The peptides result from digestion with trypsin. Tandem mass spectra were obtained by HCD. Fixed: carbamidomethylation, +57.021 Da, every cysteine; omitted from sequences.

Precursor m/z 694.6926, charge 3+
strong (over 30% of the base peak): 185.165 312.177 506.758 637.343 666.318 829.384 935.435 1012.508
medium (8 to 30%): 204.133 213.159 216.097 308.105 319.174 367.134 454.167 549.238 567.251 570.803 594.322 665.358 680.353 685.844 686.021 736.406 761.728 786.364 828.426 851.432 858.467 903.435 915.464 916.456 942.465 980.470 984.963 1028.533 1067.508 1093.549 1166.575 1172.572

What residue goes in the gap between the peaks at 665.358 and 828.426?
The observed gap, 163.068, agrees with the residue mass of tyrosine (Y), 163.063.

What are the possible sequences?
(carb)-GEHSIVYLKPSYAFGSVGK, high

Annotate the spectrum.
int IV-CO at 185.165; y(2) at 204.133; int IV at 213.159; b(3) at 367.134; b(4) at 454.167; y(10)^2+ at 506.758; b(5)-H2O at 549.238; b(5) at 567.251; y(11)^2+ at 570.803; y(6) at 594.322; y(7) at 665.358; b(6) at 666.318; y(8) at 828.426; b(7) at 829.384; y(16)^2+ at 858.467; y(9) at 915.464; b(8) at 942.465; y(10) at 1012.508

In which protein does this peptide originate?
Peptidyl-prolyl cis-trans isomerase FKBP4 (FKBP4, Q02790), residues 214 to 232.

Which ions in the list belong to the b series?
b3, b4, b5, b6, b7 and b8.

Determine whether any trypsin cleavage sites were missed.
No, none.

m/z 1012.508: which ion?
mz=1012.508; ion=y(10); description=the last 10 residues (PSYAFGSVGK), charge 1+